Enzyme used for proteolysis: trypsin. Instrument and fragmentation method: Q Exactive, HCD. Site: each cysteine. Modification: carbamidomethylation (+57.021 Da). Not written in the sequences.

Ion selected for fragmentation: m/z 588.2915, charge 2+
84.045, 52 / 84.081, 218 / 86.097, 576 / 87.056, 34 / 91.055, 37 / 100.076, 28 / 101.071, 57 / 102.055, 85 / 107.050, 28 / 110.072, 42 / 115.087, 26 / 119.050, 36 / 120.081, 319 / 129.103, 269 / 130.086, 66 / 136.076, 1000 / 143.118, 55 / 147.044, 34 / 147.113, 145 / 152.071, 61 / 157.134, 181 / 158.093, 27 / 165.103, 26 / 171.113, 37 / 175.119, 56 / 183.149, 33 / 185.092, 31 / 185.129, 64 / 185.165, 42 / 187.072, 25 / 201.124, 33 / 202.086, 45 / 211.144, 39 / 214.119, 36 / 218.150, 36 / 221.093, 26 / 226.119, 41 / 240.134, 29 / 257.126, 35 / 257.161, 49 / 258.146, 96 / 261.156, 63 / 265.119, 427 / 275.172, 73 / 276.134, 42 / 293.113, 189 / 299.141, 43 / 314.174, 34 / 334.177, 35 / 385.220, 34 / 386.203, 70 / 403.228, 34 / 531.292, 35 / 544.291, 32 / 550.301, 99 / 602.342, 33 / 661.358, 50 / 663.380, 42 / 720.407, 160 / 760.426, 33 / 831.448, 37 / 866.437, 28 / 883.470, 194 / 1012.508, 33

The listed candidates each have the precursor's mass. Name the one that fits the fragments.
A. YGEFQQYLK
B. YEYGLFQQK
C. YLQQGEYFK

B - YEYGLFQQK.

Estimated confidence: 99%
Identified fragments:
147.113: y_1
275.172: y_2
403.228: y_3
550.301: y_4
663.380: y_5
720.407: y_6
883.470: y_7
1012.508: y_8
293.113: b_2
129.103: y_1-H2O
130.086: y_1-NH3
257.161: y_2-H2O
258.146: y_2-NH3
385.220: y_3-H2O
386.203: y_3-NH3
866.437: y_7-NH3
265.119: a_2
143.118: int(GL-CO)
171.113: int(GL)
221.093: int(YG)
257.126: int(QQ)
276.134: int(FQ)
334.177: int(YGL)
84.045: E-H2O immonium
84.081: K-NH3 immonium
86.097: L/I immonium
101.071: Q immonium
102.055: E immonium
120.081: F immonium
136.076: Y immonium